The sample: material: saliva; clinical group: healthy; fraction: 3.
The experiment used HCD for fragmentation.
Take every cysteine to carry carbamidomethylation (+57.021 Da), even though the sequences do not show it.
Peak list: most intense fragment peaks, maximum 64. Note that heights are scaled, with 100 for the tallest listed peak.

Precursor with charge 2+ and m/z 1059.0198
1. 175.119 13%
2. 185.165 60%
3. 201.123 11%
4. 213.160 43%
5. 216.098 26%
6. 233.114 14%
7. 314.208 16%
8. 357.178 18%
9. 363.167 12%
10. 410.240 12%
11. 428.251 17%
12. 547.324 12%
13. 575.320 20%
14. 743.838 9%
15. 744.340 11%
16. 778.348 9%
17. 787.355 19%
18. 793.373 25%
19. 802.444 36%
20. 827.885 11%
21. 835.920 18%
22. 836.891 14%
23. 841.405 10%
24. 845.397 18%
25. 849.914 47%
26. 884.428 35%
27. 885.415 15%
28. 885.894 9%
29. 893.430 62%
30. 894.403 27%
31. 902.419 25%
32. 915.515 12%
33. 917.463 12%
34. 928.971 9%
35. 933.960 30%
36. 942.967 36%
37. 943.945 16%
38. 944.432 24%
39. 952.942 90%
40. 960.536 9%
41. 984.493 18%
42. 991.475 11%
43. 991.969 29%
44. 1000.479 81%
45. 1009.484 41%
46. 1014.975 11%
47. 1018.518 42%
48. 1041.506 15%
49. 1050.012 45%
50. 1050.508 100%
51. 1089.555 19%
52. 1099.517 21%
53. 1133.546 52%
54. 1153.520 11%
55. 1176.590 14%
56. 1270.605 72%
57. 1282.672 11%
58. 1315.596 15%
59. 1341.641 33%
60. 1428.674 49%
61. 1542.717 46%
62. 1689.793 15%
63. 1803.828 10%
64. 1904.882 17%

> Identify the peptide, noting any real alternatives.
VITNFNSAHDTDRNLSVDV (99%)

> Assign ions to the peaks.
185.165 is a2; 201.123 is internal LS; 213.160 is b2; 216.098 is internal TN; 233.114 is y2; 314.208 is b3; 363.167 is internal TNF; 410.240 is b4-H2O; 428.251 is b4; 547.324 is a5; 575.320 is b5; 793.373 is b14²⁺; 802.444 is y7; 836.891 is y15-NH3²⁺; 841.405 is b15-NH3²⁺; 845.397 is y15²⁺; 849.914 is b15²⁺; 884.428 is b16-H2O²⁺; 893.430 is b16²⁺; 902.419 is y16²⁺; 917.463 is y8; 933.960 is b17-H2O²⁺; 942.967 is b17²⁺; 943.945 is y17-H2O²⁺; 944.432 is y17-NH3²⁺; 952.942 is y17²⁺; 984.493 is b9; 991.475 is b18-H2O²⁺; 991.969 is b18-NH3²⁺; 1000.479 is b18²⁺; 1009.484 is y18²⁺; 1018.518 is y9; 1050.012 is prec-H2O²⁺; 1050.508 is prec-NH3²⁺; 1099.517 is b10; 1133.546 is y10; 1270.605 is y11; 1315.596 is b12; 1341.641 is y12; 1428.674 is y13; 1542.717 is y14; 1689.793 is y15; 1803.828 is y16; 1904.882 is y17

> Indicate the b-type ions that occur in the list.
b2, b3, b4, b5, b9, b10, b12, b14, b15, b16, b17 and b18.